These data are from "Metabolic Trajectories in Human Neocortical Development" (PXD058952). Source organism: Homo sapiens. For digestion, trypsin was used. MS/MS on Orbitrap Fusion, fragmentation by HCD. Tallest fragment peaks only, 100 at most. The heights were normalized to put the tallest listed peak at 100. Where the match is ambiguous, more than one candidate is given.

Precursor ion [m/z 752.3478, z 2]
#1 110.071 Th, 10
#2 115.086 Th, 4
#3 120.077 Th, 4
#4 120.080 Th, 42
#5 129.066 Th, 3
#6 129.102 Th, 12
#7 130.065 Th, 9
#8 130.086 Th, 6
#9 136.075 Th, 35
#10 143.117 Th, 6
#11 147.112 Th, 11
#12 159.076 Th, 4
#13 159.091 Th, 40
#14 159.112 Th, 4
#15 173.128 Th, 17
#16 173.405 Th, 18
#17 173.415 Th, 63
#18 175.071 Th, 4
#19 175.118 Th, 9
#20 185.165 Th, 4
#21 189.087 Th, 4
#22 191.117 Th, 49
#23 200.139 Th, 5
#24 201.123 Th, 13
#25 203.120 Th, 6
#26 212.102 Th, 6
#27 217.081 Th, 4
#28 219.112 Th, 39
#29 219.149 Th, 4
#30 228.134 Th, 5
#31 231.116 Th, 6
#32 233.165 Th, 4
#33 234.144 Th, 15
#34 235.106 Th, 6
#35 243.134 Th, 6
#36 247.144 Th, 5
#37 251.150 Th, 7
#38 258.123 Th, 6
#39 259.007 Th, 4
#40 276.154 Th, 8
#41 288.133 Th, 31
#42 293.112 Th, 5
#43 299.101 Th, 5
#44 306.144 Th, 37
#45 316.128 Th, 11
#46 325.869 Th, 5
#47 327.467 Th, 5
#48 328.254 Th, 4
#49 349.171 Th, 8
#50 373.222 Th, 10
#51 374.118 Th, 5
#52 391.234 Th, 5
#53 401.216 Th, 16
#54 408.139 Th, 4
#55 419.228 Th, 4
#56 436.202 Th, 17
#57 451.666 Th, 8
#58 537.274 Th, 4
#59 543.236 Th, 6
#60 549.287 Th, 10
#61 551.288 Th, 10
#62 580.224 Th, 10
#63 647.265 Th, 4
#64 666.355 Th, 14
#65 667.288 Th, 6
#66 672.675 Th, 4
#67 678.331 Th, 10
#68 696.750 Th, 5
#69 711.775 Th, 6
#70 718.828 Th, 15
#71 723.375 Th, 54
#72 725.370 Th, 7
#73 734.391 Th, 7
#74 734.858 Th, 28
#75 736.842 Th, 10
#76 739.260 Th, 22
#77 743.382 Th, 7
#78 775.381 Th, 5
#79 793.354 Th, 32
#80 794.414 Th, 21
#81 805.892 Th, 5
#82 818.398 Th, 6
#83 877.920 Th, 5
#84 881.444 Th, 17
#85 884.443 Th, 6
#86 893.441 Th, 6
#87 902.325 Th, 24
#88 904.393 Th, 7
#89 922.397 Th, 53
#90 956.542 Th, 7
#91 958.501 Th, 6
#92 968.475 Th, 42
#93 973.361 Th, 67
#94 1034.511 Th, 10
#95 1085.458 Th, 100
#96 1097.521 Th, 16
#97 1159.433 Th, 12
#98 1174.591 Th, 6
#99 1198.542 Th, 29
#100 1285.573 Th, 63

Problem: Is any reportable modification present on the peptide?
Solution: Modifications to report: none.

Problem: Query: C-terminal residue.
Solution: It is lysine (K).

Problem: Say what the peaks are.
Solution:
147.112 y1
234.144 y2
349.171 y3
436.202 y4
549.287 y5
678.331 y6
793.354 y7
922.397 y8
1085.458 y9
543.236 y9 2+
1198.542 y10
1285.573 y11
219.112 b2
306.144 b3
419.228 b4
129.102 y1-H2O
130.086 y1-NH3
904.393 y8-H2O
288.133 b3-H2O
401.216 b4-H2O
191.117 a2
391.234 a4
173.128 internal SL-CO
201.123 internal SL
235.106 internal FS
243.134 internal EI
293.112 internal YE
374.118 internal EDE
408.139 internal YED
120.080 imm(F)
136.075 imm(Y)

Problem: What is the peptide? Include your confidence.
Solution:
1. AFSLYEDEISDSK: 99%

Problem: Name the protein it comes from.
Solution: Vacuolar protein sorting-associated protein 35 (VPS35, Q96QK1), residues 610 to 622.

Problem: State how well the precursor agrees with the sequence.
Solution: A theoretical m/z of 752.3461 puts the error at +2.2 ppm.

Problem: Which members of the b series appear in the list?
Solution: b2, b3 and b4.

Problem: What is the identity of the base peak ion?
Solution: m/z 1085.458 is assigned as y9, that is, the last 9 residues (YEDEISDSK), charge 1+.